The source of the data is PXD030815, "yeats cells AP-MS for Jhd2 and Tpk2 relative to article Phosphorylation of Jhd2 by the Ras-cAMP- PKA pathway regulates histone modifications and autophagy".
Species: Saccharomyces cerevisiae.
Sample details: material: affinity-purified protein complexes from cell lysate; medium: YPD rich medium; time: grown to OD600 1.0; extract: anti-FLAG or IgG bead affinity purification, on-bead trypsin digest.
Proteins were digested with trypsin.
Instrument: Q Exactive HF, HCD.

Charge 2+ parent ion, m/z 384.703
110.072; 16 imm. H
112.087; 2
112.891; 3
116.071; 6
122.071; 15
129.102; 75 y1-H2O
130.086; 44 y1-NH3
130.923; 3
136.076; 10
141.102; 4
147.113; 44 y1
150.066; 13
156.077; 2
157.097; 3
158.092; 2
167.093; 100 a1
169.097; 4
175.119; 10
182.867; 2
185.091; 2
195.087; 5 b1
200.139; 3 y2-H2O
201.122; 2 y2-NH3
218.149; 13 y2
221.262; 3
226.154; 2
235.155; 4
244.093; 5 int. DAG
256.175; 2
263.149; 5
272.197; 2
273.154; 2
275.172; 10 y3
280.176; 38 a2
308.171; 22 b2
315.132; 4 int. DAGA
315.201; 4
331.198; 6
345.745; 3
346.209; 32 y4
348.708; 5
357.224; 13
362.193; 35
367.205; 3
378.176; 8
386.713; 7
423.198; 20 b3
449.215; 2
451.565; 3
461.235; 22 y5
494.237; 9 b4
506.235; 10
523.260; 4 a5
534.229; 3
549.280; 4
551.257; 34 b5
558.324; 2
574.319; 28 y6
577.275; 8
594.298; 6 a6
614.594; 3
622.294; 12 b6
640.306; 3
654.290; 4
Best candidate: (+57.02)-HIDAGAK
How sure: 75%
Competing matches: H(+57.02)IDAGAK - 15%
The fragments leave the site open.
Observed mass: 767.391 Da